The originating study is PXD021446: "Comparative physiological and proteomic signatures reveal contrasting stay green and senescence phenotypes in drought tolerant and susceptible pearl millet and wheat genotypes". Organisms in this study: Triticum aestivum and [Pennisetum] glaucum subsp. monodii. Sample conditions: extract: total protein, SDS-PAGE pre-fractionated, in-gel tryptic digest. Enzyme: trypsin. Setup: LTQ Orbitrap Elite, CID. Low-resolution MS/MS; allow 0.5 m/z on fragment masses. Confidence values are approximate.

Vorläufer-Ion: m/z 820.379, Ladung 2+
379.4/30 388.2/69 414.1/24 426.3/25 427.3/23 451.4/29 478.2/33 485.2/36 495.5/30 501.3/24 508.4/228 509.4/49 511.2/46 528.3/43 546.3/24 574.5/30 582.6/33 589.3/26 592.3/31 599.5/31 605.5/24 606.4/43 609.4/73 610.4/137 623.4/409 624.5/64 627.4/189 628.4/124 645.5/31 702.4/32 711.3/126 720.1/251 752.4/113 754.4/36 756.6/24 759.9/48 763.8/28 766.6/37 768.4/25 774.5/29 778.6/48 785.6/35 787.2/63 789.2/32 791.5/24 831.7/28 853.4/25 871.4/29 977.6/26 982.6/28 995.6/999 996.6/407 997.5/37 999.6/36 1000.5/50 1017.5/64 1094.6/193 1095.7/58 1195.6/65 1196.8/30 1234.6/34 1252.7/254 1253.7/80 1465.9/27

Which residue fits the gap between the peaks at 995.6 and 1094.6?
The observed gap, 99.0, agrees with the residue mass of valine (V), 99.1.

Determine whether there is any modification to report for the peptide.
Negative.

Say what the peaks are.
ion	m/z
y3	451.4
y4	508.4
y5	623.4
y6	752.4
y8	995.6
y9	1094.6
y10	1195.6
y11	1252.7
y12^2	720.1
b3	388.2
b5	546.3
b6	645.5
b9	1017.5
y5-H2O	605.5
y5-NH3	606.4
y7-H2O	791.5
y8-H2O	977.6
y11-H2O	1234.6
b5-H2O	528.3
b6-H2O	627.4
b8-NH3	871.4
b9-H2O	999.6
b9-NH3	1000.5
y4+i	509.4
y5+i	624.5
y8+i	996.6
y9+i	1095.7
y10+i	1196.8
y11+i	1253.7

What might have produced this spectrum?
NSWGTVWGEDGYIR (high)

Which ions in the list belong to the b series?
b3, b5, b6 and b9.